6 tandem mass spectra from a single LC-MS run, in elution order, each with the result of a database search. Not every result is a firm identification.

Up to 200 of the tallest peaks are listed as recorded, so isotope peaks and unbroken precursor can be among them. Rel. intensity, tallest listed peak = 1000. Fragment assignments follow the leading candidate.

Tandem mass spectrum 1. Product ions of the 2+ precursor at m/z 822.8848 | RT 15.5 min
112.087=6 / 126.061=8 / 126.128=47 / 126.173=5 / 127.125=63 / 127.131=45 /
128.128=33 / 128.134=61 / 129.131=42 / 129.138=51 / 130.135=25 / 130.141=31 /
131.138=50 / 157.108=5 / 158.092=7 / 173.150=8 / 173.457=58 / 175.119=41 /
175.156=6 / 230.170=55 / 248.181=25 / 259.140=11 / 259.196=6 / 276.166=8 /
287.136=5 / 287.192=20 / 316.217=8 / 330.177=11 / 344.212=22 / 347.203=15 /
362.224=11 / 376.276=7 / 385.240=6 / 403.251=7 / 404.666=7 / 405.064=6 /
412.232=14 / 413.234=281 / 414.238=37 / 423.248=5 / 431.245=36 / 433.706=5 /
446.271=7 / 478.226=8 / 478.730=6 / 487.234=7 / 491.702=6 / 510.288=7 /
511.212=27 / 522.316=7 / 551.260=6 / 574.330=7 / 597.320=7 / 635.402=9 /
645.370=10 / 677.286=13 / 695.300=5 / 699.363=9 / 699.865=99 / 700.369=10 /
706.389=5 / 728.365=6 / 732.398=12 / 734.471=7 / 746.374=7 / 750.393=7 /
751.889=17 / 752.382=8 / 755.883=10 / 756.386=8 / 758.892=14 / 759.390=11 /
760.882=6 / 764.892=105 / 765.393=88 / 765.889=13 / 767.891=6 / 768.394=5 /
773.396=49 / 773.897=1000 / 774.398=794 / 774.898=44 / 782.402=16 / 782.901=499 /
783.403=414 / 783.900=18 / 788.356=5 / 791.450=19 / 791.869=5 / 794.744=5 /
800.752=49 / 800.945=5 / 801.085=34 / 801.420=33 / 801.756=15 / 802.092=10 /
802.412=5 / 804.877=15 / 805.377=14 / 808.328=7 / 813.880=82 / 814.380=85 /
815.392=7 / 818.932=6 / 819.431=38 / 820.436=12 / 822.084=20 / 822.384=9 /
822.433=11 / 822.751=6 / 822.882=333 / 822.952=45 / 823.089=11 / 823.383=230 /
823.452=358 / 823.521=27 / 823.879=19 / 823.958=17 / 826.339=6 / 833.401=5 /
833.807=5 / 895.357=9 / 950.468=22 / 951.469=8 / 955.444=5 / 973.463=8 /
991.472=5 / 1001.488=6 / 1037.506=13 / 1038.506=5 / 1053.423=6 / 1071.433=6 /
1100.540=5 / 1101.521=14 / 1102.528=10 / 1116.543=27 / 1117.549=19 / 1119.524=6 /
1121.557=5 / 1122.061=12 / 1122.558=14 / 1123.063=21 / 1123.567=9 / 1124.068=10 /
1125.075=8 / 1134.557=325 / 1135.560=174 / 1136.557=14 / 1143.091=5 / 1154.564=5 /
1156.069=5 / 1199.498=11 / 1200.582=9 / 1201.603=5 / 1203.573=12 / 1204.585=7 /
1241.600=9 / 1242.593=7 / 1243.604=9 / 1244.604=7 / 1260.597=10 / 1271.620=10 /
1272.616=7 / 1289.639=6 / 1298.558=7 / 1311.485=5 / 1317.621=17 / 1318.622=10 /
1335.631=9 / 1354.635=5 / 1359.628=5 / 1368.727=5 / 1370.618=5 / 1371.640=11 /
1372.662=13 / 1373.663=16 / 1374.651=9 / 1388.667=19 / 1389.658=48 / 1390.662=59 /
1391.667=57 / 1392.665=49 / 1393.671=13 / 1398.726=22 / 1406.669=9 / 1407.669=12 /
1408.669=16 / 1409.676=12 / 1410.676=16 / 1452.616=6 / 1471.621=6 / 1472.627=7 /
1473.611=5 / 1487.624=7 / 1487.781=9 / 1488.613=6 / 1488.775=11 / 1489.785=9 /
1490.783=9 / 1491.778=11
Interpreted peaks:
175.119	y(1)
276.166	y(2)
347.203	y(3)
446.271	y(4)
574.330	y(5)
645.370	y(6)
732.398	y(7)
819.431	y(8)
950.468	y(9)
1037.506	y(10)
1134.557	y(11)
287.192	b(1)
344.212	b(2)
511.212	b(3)
695.300	b(5)
826.339	b(6)
1071.433	b(9)
1199.498	b(10)
1298.558	b(11)
157.108	y(1)-H2O
158.092	y(1)-NH3
259.140	y(2)-NH3
330.177	y(3)-NH3
801.420	y(8)-H2O
802.412	y(8)-NH3
1116.543	y(11)-H2O
1203.573	y(12)-H3PO4
1260.597	y(13)-H3PO4
413.234	b(3)-H3PO4
510.288	b(4)-H3PO4
597.320	b(5)-H3PO4
677.286	b(5)-H2O
728.365	b(6)-H3PO4
808.328	b(6)-H2O
895.357	b(7)-H2O
973.463	b(9)-H3PO4
1053.423	b(9)-H2O
1101.521	b(10)-H3PO4
1200.582	b(11)-H3PO4
1271.620	b(12)-H3PO4
1372.662	b(13)-H3PO4
259.196	a(1)
316.217	a(2)
773.897	precursor-H3PO4^2
813.880	precursor-H2O^2
822.882	precursor^2
287.136	SAQ internal
112.087	imm R-NH3
230.170	whole tag
126.128	reporter
127.125	reporter
127.131	reporter
128.128	reporter
128.134	reporter
129.131	reporter
129.138	reporter
130.135	reporter
130.141	reporter
131.138	reporter
414.238	b(3)-H3PO4 M+1
774.398	precursor-H3PO4^2 M+1
774.898	precursor-H3PO4^2 M+2
814.380	precursor-H2O^2 M+1
820.436	y(8) M+1
823.383	precursor^2 M+1
823.879	precursor^2 M+2
951.469	y(9) M+1
1038.506	y(10) M+1
1102.528	b(10)-H3PO4 M+1
1117.549	y(11)-H2O M+1
1135.560	y(11) M+1
1136.557	y(11) M+2
1204.585	y(12)-H3PO4 M+1
1272.616	b(12)-H3PO4 M+1
1373.663	b(13)-H3PO4 M+1
Peptide matches:
* [TMT6plex]-GGS[Phospho]PSMSSAQVATR (confidence 0.99)
Explained intensity: 60%

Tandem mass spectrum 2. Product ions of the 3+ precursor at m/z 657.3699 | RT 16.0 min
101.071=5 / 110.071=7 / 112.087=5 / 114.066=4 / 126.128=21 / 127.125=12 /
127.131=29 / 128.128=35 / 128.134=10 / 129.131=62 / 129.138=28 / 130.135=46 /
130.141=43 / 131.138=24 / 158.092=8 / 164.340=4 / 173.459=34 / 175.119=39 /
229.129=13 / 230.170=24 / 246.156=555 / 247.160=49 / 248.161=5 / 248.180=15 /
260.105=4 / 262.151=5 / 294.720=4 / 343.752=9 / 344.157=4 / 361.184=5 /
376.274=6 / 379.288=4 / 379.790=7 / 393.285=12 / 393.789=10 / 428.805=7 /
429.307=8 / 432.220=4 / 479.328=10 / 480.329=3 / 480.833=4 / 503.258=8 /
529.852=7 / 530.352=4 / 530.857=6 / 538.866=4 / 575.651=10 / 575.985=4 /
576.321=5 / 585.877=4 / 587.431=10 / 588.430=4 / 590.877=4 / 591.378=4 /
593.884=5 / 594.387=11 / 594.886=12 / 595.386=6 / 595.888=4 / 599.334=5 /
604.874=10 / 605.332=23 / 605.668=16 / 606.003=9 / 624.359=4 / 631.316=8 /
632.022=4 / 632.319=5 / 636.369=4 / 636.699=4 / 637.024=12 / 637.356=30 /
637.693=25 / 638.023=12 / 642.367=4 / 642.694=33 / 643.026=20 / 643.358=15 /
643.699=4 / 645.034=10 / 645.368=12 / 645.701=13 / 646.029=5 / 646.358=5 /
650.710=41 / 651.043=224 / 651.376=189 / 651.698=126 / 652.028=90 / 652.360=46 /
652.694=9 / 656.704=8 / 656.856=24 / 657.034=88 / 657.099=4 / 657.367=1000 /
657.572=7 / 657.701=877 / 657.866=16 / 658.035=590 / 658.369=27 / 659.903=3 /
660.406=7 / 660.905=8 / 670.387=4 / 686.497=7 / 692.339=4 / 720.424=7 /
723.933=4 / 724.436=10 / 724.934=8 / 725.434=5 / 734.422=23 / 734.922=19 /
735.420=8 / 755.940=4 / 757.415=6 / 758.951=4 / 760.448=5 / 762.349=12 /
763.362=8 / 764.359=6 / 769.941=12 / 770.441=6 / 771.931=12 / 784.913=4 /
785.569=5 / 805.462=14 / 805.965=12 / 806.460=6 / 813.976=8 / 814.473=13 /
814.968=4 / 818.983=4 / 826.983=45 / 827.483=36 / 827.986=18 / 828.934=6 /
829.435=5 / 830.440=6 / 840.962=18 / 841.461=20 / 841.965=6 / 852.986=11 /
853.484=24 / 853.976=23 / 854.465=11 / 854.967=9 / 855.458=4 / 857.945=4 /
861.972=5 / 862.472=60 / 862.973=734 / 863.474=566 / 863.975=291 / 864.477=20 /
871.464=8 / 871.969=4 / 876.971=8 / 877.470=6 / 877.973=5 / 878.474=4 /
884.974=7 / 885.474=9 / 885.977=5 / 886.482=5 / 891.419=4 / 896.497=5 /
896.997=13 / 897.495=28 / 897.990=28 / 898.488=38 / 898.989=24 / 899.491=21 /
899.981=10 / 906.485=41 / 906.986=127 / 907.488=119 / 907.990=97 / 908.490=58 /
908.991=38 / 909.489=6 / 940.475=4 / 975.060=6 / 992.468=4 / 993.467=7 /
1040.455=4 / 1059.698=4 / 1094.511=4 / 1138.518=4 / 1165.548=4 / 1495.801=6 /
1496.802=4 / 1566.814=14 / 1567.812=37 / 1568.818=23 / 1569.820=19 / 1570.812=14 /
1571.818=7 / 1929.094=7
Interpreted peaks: no assignments
Peptide matches: unidentified

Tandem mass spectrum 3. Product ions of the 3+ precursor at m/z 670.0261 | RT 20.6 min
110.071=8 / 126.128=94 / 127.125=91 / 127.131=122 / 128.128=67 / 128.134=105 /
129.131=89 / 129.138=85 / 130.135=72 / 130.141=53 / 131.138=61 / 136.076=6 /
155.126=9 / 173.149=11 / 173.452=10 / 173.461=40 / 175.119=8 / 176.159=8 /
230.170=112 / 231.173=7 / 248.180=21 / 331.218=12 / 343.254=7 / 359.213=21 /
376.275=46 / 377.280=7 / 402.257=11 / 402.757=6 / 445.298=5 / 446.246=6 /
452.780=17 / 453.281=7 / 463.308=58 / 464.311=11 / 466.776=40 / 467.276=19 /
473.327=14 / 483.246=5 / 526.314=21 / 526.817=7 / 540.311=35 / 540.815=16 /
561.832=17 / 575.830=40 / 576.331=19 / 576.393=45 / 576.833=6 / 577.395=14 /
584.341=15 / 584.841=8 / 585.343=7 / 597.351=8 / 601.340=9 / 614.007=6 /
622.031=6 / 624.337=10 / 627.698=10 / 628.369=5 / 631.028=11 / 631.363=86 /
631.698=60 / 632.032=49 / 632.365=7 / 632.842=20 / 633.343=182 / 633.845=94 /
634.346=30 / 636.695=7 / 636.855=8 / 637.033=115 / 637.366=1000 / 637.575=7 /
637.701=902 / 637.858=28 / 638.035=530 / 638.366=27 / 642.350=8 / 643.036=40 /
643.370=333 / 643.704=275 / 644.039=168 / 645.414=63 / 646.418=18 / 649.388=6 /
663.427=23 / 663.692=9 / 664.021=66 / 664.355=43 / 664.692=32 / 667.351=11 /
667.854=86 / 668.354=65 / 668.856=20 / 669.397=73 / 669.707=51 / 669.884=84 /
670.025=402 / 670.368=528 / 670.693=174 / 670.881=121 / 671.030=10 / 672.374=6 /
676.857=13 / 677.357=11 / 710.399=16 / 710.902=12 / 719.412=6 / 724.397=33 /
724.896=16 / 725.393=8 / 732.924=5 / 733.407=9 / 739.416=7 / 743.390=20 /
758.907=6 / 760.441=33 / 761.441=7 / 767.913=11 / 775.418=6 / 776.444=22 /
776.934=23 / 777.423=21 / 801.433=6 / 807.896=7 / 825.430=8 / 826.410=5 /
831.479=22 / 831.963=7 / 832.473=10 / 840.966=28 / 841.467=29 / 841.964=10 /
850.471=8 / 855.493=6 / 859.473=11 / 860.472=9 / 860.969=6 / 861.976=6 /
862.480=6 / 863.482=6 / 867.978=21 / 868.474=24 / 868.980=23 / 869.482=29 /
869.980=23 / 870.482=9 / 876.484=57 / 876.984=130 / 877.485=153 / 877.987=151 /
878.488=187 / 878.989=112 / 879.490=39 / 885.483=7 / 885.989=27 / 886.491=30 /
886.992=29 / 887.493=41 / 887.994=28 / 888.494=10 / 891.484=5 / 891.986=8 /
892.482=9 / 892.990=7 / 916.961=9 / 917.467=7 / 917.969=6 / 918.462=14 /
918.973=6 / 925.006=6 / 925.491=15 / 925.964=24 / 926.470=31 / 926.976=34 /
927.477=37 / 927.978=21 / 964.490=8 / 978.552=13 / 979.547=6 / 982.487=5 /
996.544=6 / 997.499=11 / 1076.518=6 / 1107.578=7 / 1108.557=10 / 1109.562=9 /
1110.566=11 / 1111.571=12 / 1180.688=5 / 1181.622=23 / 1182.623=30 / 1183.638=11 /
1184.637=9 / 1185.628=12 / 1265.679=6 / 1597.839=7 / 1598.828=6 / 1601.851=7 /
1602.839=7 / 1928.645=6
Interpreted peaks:
376.275	y(1)
463.308	y(2)
576.393	y(3)
743.390	y(4)
1076.518	y(7)
825.430	y(10)^2
359.213	b(1)
446.246	b(2)
402.257	b(3)^2
466.776	b(4)^2
540.311	b(5)^2
575.830	b(6)^2
1265.679	b(7)
633.343	b(7)^2
445.298	y(2)-H2O
645.414	y(4)-H3PO4
760.441	y(5)-H3PO4
831.479	y(6)-H3PO4
978.552	y(7)-H3PO4
732.924	y(9)-H3PO4^2
776.444	y(10)-H3PO4^2
624.337	b(7)-H2O^2
667.854	b(8)-H3PO4^2
724.397	b(9)-H3PO4^2
767.913	b(10)-H3PO4^2
807.896	b(10)-H2O^2
331.218	a(1)
637.366	precursor-H3PO4^3
664.021	precursor-H2O^3
670.025	precursor^3
230.170	whole tag
126.128	reporter
127.125	reporter
127.131	reporter
128.128	reporter
128.134	reporter
129.131	reporter
129.138	reporter
130.135	reporter
130.141	reporter
131.138	reporter
231.173	whole tag M+1
377.280	y(1) M+1
402.757	b(3)^2 M+1
464.311	y(2) M+1
467.276	b(4)^2 M+1
540.815	b(5)^2 M+1
576.331	b(6)^2 M+1
576.833	b(6)^2 M+2
577.395	y(3) M+1
633.845	b(7)^2 M+1
634.346	b(7)^2 M+2
637.701	precursor-H3PO4^3 M+1
638.035	precursor-H3PO4^3 M+2
638.366	precursor-H3PO4^3 M+3
646.418	y(4)-H3PO4 M+1
664.355	precursor-H2O^3 M+1
664.692	precursor-H2O^3 M+2
668.354	b(8)-H3PO4^2 M+1
668.856	b(8)-H3PO4^2 M+2
724.896	b(9)-H3PO4^2 M+1
725.393	b(9)-H3PO4^2 M+2
761.441	y(5)-H3PO4 M+1
979.547	y(7)-H3PO4 M+1
Peptide matches:
* [TMT6plex]-ESK[TMT6plex]EFADS[Phospho]ISK[TMT6plex] (confidence 0.99)
Explained intensity: 54%

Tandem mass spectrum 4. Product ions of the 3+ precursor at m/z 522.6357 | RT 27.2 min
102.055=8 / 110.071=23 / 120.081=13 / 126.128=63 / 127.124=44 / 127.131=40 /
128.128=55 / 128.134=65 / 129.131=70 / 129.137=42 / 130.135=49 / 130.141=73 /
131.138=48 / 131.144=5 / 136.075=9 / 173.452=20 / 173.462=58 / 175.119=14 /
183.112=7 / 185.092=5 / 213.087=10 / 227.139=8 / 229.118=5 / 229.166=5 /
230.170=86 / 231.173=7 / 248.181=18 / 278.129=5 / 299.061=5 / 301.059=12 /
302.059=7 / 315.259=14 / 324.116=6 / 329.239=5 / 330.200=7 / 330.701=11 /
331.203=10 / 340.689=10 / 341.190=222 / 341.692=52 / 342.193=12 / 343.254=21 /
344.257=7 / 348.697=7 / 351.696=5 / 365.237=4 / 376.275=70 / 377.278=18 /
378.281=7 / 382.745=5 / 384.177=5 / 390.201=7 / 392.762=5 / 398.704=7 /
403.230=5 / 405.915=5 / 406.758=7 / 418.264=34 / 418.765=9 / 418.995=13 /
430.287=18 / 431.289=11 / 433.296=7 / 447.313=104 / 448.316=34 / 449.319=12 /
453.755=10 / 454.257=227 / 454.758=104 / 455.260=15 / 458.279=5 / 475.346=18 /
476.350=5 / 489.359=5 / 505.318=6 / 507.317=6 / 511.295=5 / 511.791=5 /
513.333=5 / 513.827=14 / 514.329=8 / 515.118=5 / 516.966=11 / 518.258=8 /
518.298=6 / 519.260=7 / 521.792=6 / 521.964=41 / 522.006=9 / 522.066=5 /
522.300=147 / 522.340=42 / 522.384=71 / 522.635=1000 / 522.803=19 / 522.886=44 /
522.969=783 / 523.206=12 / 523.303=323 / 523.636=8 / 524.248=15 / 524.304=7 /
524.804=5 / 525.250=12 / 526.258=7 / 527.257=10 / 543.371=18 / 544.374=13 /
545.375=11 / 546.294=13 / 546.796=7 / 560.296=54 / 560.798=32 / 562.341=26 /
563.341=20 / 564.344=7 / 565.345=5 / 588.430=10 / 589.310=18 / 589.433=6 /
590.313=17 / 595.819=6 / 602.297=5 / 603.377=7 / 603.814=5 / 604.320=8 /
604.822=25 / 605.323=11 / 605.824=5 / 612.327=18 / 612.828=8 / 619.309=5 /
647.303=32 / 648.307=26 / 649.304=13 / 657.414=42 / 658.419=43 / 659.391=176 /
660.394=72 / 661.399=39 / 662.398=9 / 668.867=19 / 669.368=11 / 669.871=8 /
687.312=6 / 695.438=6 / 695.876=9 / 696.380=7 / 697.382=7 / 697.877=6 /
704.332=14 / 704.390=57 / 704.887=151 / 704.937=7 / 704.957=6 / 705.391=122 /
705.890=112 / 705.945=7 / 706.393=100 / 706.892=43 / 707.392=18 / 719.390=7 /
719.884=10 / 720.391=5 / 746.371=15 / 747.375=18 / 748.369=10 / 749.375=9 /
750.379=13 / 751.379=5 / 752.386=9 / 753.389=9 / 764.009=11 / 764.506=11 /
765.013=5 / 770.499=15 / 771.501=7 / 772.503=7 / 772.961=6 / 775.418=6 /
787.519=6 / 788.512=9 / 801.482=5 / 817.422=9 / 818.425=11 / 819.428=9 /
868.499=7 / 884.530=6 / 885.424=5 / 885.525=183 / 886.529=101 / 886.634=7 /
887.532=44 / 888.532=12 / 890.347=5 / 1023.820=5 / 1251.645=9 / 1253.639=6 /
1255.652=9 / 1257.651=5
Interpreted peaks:
376.275	y(1)
447.313	y(2)
562.341	y(3)
659.391	y(4)
330.200	y(4)^2
398.704	y(5)^2
612.327	y(9)^2
343.254	b(1)
430.287	b(2)
543.371	b(3)
657.414	b(4)
770.499	b(5)
560.296	y(8)-NH3^2
603.814	y(9)-NH3^2
315.259	a(1)
516.966	precursor-NH3^3
522.635	precursor^3
230.170	whole tag
126.128	reporter
127.124	reporter
127.131	reporter
128.128	reporter
128.134	reporter
129.131	reporter
129.137	reporter
130.135	reporter
130.141	reporter
131.138	reporter
131.144	reporter
231.173	whole tag M+1
344.257	b(1) M+1
377.278	y(1) M+1
378.281	y(1) M+2
431.289	b(2) M+1
448.316	y(2) M+1
449.319	y(2) M+2
522.969	precursor^3 M+1
523.303	precursor^3 M+2
523.636	precursor^3 M+3
544.374	b(3) M+1
560.798	y(8)-NH3^2 M+1
612.828	y(9)^2 M+1
660.394	y(4) M+1
661.399	y(4) M+2
662.398	y(4) M+3
771.501	b(5) M+1
772.503	b(5) M+2
Peptide matches:
* [TMT6plex]-LSLNIDPDAK[TMT6plex], carrying a sodium ion in place of a proton (+21.982 Da) at an undetermined site (confidence 0.90)

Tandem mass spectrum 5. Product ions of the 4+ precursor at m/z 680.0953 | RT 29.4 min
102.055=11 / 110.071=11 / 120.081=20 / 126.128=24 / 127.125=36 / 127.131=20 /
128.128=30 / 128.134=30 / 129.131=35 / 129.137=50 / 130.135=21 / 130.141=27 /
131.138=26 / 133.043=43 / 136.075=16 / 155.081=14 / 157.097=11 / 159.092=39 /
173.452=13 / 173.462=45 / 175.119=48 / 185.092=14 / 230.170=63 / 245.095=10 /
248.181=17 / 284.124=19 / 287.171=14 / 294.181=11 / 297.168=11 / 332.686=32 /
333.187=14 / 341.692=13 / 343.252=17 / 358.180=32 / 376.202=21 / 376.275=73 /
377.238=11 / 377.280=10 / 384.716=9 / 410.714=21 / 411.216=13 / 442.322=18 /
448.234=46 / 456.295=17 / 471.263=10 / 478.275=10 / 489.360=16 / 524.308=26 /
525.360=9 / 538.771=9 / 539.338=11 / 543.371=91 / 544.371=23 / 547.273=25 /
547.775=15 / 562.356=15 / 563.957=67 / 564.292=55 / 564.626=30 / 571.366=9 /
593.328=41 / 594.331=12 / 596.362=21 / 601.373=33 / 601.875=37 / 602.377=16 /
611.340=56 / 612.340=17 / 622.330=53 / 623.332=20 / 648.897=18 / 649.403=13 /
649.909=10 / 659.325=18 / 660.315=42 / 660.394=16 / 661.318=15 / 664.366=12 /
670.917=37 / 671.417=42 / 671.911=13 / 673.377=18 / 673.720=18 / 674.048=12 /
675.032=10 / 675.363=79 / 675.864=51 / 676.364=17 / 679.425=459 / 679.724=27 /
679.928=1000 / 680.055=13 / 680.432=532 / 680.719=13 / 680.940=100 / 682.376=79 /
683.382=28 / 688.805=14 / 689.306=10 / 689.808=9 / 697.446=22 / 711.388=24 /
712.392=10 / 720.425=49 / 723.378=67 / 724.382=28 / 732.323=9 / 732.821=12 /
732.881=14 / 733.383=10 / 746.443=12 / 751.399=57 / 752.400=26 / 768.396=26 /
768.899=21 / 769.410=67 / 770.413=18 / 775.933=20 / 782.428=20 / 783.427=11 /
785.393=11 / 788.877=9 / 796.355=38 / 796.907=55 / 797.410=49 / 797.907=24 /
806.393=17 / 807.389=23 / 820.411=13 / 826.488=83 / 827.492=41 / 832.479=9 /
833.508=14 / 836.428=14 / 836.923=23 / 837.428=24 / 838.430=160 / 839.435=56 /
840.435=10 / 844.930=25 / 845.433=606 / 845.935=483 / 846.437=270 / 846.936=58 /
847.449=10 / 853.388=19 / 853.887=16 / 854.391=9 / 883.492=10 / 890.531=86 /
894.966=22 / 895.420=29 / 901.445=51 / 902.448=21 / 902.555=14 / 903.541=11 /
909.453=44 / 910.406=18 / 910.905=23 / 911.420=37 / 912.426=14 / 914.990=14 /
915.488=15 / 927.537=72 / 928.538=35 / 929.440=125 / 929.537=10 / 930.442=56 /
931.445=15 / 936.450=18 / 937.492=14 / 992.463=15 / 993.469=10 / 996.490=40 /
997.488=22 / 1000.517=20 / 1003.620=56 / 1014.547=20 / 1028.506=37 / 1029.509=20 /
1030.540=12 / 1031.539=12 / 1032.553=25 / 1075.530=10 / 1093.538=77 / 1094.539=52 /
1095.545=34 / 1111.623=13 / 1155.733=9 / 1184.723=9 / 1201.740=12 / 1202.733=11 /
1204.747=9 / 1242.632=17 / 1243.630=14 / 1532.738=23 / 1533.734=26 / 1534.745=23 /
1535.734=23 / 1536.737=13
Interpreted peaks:
175.119	y(1)
448.234	y(3)
660.315	y(5)
807.389	y(6)
992.463	y(8)
675.363	y(9)^2
732.881	y(10)^2
768.396	y(11)^2
796.907	y(12)^2
845.433	y(13)^2
563.957	y(13)^3
894.966	y(14)^2
377.238	b(1)
524.308	b(2)
611.340	b(3)
682.376	b(4)
769.410	b(5)
929.440	b(6)
1028.506	b(7)
836.428	y(13)-H2O^2
836.923	y(13)-NH3^2
593.328	b(3)-H2O
664.366	b(4)-H2O
751.399	b(5)-H2O
911.420	b(6)-H2O
901.445	a(6)
1000.517	a(7)
155.081	PG internal
120.081	imm F
133.043	imm C(cam)
230.170	whole tag
126.128	reporter
127.125	reporter
127.131	reporter
128.128	reporter
128.134	reporter
129.131	reporter
129.137	reporter
130.135	reporter
130.141	reporter
131.138	reporter
564.292	y(13)^3 M+1
564.626	y(13)^3 M+2
594.331	b(3)-H2O M+1
612.340	b(3) M+1
661.318	y(5) M+1
675.864	y(9)^2 M+1
676.364	y(9)^2 M+2
683.382	b(4) M+1
733.383	y(10)^2 M+1
752.400	b(5)-H2O M+1
768.899	y(11)^2 M+1
770.413	b(5) M+1
797.410	y(12)^2 M+1
797.907	y(12)^2 M+2
837.428	y(13)-NH3^2 M+1
845.935	y(13)^2 M+1
846.437	y(13)^2 M+2
846.936	y(13)^2 M+3
902.448	a(6) M+1
912.426	b(6)-H2O M+1
930.442	b(6) M+1
931.445	b(6) M+2
993.469	y(8) M+1
1029.509	b(7) M+1
Peptide matches:
* [TMT6plex]-FFSASC[Carbamidomethyl]VPGADK[TMT6plex]GQFPN[Deamidated]LC[Carbamidomethyl]R (confidence 0.95)
Explained intensity: 40%

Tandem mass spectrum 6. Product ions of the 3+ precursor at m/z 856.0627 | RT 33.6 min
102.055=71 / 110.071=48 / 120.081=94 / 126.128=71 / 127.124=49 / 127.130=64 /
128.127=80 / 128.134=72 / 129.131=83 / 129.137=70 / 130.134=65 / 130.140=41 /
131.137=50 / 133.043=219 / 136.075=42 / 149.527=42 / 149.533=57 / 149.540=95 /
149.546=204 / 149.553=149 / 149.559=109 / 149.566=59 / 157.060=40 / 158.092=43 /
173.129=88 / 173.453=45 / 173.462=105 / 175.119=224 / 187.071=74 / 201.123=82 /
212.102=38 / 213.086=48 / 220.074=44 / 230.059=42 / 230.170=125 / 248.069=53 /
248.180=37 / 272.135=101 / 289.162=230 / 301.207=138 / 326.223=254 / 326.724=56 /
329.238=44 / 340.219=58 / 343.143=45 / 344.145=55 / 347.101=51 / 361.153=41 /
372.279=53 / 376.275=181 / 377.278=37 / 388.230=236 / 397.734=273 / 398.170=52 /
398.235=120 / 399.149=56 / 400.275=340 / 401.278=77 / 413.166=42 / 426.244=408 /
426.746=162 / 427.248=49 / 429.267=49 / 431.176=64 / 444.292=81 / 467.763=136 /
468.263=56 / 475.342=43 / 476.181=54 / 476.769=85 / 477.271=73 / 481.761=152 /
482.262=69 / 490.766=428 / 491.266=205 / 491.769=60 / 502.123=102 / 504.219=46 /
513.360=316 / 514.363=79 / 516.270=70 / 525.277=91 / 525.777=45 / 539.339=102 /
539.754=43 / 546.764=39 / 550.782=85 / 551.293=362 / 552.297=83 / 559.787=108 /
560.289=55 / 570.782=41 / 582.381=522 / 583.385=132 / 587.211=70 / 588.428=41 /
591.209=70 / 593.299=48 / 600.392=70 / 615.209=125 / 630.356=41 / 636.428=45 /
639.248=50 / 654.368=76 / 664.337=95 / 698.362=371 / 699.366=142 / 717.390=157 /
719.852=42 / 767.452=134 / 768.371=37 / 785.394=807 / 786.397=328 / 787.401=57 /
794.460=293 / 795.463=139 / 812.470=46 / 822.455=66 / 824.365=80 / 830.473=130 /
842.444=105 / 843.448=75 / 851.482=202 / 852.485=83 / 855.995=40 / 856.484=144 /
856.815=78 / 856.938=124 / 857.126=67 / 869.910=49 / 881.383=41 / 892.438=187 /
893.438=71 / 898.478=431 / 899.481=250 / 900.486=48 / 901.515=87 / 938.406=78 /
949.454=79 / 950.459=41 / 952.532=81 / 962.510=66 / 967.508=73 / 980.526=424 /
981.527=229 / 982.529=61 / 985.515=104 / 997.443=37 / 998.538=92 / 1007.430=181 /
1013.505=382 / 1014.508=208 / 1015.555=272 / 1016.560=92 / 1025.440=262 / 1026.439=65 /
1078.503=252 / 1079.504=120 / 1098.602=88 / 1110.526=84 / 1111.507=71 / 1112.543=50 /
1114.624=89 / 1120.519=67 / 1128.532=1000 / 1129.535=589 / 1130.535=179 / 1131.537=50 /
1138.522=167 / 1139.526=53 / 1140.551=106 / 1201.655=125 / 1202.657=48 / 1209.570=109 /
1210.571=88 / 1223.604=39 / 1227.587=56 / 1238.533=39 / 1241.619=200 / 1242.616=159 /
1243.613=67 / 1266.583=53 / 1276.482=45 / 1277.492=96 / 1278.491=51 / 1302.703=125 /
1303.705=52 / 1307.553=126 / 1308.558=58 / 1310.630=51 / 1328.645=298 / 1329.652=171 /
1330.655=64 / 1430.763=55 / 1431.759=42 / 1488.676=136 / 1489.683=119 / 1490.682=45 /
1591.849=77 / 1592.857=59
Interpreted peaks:
175.119	y(1)
289.162	y(2)
388.230	y(3)
551.293	y(4)
698.362	y(5)
785.394	y(6)
898.478	y(7)
1013.505	y(8)
1128.532	y(9)
1241.619	y(10)
1328.645	y(11)
1488.676	y(12)
301.207	b(1)
400.275	b(2)
513.360	b(3)
892.438	b(6)
949.454	b(7)
1078.503	b(8)
1238.533	b(9)
158.092	y(1)-NH3
272.135	y(2)-NH3
768.371	y(6)-NH3
1110.526	y(9)-H2O
1111.507	y(9)-NH3
1223.604	y(10)-H2O
1310.630	y(11)-H2O
582.381	b(4)-H3PO4
794.460	b(6)-H3PO4
851.482	b(7)-H3PO4
980.526	b(8)-H3PO4
1140.551	b(9)-H3PO4
1227.587	b(10)-H3PO4
1307.553	b(10)-H2O
372.279	a(2)
173.129	SI-CO internal
187.071	GE internal
201.123	SI internal
213.086	PD internal
220.074	C[Carbamidomethyl]S-CO internal
230.059	C[Carbamidomethyl]S-H2O internal
248.069	C[Carbamidomethyl]S internal
343.143	C[Carbamidomethyl]SI-H2O internal
344.145	IDD internal
347.101	GEC[Carbamidomethyl] internal
361.153	C[Carbamidomethyl]SI internal
398.170	SFY internal
399.149	PDGE internal
431.176	SIDD internal
476.181	C[Carbamidomethyl]SID internal
102.055	imm E
120.081	imm F
133.043	imm C(cam)
136.075	imm Y
230.170	whole tag
126.128	reporter
127.124	reporter
127.130	reporter
128.127	reporter
128.134	reporter
129.131	reporter
129.137	reporter
130.134	reporter
130.140	reporter
131.137	reporter
401.278	b(2) M+1
514.363	b(3) M+1
552.297	y(4) M+1
583.385	b(4)-H3PO4 M+1
699.366	y(5) M+1
786.397	y(6) M+1
787.401	y(6) M+2
795.463	b(6)-H3PO4 M+1
852.485	b(7)-H3PO4 M+1
893.438	b(6) M+1
899.481	y(7) M+1
900.486	y(7) M+2
950.459	b(7) M+1
981.527	b(8)-H3PO4 M+1
982.529	b(8)-H3PO4 M+2
1014.508	y(8) M+1
1079.504	b(8) M+1
1129.535	y(9) M+1
1130.535	y(9) M+2
1131.537	y(9) M+3
1242.616	y(10) M+1
1243.613	y(10) M+2
1308.558	b(10)-H2O M+1
1329.652	y(11) M+1
1330.655	y(11) M+2
1489.683	y(12) M+1
1490.682	y(12) M+2
Peptide matches:
* [TMT6plex]-AVIS[Phospho]PDGEC[Carbamidomethyl]SIDDLSFYVNR (confidence 0.95)
Explained intensity: 58%

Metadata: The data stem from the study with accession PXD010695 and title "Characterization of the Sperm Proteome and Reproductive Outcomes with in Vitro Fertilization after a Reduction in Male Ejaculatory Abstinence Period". This sample is of Homo sapiens origin. Digest: trypsin. Instrument = Orbitrap Fusion; fragmentation = HCD.